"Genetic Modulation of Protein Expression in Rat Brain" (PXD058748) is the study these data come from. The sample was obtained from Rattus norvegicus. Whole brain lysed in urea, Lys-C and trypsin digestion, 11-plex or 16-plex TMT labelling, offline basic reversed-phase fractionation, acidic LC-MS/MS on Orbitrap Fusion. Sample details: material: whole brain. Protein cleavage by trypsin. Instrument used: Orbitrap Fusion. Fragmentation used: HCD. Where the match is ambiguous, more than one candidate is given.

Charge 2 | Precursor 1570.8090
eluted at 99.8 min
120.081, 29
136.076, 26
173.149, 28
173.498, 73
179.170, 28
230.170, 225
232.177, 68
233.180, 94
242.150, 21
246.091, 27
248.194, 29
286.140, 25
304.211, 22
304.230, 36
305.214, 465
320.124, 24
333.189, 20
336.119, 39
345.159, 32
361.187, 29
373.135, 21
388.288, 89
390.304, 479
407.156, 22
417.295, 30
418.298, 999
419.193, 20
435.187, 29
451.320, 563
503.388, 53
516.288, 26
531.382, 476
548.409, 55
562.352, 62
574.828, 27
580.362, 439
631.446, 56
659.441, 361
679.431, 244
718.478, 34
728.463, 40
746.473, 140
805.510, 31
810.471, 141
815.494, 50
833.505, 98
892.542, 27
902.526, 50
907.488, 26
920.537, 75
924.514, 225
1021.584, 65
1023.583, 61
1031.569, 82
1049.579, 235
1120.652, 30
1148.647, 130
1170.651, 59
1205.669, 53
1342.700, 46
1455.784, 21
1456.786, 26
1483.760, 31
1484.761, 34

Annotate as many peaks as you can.
m/z 451.320: y(1) +K(+304.21)
m/z 580.362: y(2) +E
m/z 679.431: y(3) +V
m/z 810.471: y(4) +M
m/z 924.514: y(5) +N
m/z 1023.583: y(6) +V
m/z 1170.651: y(7) +F
m/z 1342.700: y(9) +GD
m/z 1455.784: y(10) +L
m/z 418.298: b(1) +(+304.21)-I
m/z 531.382: b(2) +L
m/z 659.441: b(3) +Q
m/z 746.473: b(4) +S
m/z 833.505: b(5) +S
m/z 920.537: b(6) +S
m/z 1049.579: b(7) +E
m/z 1148.647: b(8) +V
m/z 1205.669: b(9) +G
m/z 1483.760: b(11) +YD
m/z 562.352: y(2)-H2O
m/z 907.488: y(5)-NH3
m/z 728.463: b(4)-H2O
m/z 815.494: b(5)-H2O
m/z 902.526: b(6)-H2O
m/z 1031.569: b(7)-H2O
m/z 390.304: a(1)
m/z 503.388: a(2)
m/z 631.446: a(3)
m/z 718.478: a(4)
m/z 805.510: a(5)
m/z 892.542: a(6)
m/z 1021.584: a(7)
m/z 1120.652: a(8)
m/z 242.150: int. LQ
m/z 246.091: int. NM
m/z 286.140: int. EVG
m/z 320.124: int. GDF
m/z 336.119: int. GYD
m/z 345.159: int. VNM
m/z 361.187: int. FVN
m/z 407.156: int. GYDA
m/z 419.193: int. GDFV
m/z 435.187: int. VGYD
m/z 120.081: imm(F)
m/z 136.076: imm(Y)
m/z 305.214: intact tag
m/z 1456.786: y(10) M+1
m/z 1484.761: b(11) M+1

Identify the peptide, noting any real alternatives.
1. (+304.21)-ILQSSSEVGYDAMLGDFVNMVEK(+304.21) [near certain]

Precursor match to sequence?
Error -1.0 ppm vs. calculated m/z 1570.8106.